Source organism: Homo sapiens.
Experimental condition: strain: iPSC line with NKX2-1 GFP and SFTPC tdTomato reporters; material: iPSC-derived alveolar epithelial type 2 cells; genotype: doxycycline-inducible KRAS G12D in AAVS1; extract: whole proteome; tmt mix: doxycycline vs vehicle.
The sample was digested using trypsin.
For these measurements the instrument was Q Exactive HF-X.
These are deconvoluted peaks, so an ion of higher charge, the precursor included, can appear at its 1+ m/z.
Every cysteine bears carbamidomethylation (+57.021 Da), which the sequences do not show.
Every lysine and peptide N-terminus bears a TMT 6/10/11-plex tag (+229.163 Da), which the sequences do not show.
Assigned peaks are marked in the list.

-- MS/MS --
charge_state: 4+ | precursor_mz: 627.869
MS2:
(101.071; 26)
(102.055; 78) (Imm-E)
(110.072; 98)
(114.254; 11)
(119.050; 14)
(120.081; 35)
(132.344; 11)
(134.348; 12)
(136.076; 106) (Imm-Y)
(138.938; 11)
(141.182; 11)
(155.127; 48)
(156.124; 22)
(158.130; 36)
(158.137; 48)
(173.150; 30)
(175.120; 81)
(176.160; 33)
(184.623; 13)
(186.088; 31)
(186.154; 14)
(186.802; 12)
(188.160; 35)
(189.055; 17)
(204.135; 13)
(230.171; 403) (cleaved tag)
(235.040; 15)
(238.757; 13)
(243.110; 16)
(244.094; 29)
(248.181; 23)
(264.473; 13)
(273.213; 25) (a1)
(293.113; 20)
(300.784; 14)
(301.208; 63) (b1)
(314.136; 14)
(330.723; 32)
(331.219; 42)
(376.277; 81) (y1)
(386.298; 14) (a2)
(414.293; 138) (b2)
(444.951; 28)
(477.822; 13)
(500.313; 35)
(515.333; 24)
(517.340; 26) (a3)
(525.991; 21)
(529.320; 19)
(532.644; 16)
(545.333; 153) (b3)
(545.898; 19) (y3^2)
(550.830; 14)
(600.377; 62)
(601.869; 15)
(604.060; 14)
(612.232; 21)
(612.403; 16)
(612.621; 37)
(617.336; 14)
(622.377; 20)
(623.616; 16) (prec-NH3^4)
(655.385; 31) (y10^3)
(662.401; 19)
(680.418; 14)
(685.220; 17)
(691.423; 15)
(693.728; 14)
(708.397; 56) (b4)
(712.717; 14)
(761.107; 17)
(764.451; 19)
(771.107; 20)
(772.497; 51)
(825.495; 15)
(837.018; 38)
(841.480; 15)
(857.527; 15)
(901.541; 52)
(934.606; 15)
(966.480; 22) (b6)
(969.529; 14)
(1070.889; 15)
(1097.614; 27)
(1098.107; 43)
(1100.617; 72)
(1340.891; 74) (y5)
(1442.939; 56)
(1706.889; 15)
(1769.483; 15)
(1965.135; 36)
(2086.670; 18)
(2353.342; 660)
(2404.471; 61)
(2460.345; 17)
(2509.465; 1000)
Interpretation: AIMYEETTYSKKK
Estimated confidence: very high
PTMs: only the fixed ones
Calculated monoisotopic mass: 2507.4481 Da
Intensity explained: 26%
Backbone bonds with an ion: 8 of 12
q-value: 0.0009
Protein match: DNA mismatch repair protein Msh6 (MSH6, P52701)
Neutral mass: 2507.447 Da
Order not shown by the fragments: Y9-S10